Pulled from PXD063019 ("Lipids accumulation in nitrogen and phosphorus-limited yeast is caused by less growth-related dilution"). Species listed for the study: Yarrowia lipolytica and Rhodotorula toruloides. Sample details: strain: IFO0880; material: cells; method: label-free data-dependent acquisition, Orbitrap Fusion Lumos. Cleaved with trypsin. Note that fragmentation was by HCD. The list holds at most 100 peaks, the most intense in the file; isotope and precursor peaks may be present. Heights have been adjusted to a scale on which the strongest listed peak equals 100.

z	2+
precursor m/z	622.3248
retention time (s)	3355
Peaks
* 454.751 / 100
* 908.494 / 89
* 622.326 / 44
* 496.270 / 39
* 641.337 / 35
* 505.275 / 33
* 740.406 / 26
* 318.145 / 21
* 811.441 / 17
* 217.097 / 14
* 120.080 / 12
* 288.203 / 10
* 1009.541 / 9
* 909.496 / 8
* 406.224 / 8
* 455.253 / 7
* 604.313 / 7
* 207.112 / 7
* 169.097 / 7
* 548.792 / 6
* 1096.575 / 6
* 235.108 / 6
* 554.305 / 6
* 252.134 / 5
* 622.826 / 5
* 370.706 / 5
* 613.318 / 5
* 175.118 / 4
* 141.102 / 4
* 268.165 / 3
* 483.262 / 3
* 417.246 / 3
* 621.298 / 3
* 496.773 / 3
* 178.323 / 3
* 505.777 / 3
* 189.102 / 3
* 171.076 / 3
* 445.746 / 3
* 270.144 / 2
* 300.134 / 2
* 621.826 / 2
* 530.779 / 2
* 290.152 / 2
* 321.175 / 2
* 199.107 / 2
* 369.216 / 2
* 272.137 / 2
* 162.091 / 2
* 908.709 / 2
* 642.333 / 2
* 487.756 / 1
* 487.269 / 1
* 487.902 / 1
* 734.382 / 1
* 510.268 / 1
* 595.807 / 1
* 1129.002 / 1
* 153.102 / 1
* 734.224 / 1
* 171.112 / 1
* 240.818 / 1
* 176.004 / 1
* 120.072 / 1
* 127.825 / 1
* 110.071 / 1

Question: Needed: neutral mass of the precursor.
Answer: Neutral mass = 2 × (m/z − 1.00728) = 1242.635 Da.

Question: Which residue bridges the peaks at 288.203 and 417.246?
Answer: For a gap of 129.043, the match is glutamate (E), with residue mass 129.043.

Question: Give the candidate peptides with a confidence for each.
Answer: FSTPAVSHEIR
Probability correct: 99%

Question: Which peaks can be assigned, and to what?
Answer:
110.071,Imm-H
120.080,Imm-F
141.102,internal PA-CO
169.097,internal PA
171.112,internal AV
175.118,y1
199.107,internal TP
207.112,a2
217.097,b2-H2O
235.108,b2
252.134,internal TPA-H2O
268.165,internal PAV
270.144,internal TPA
288.203,y2
318.145,b3-H2O
321.175,y5++
369.216,internal TPAV
370.706,y6++
406.224,y7++
417.246,y3
445.746,y8-H2O++
454.751,y8++
455.253,y8++ M+1
496.270,y9-H2O++
496.773,y9-H2O++ M+1
505.275,y9++
505.777,y9++ M+1
548.792,y10++
554.305,y4
613.318,prec-H2O++
621.298,internal PAVSHE
622.326,prec++
622.826,prec++ M+1
641.337,y5
740.406,y6
811.441,y7
908.494,y8
909.496,y8 M+1
1009.541,y9
1096.575,y10

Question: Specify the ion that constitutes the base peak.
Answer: At m/z 454.751: y8++, corresponding to the last 8 residues (PAVSHEIR), charge 2+.

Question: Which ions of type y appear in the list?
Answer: y1, y2, y3, y4, y5, y6, y7, y8, y9 and y10.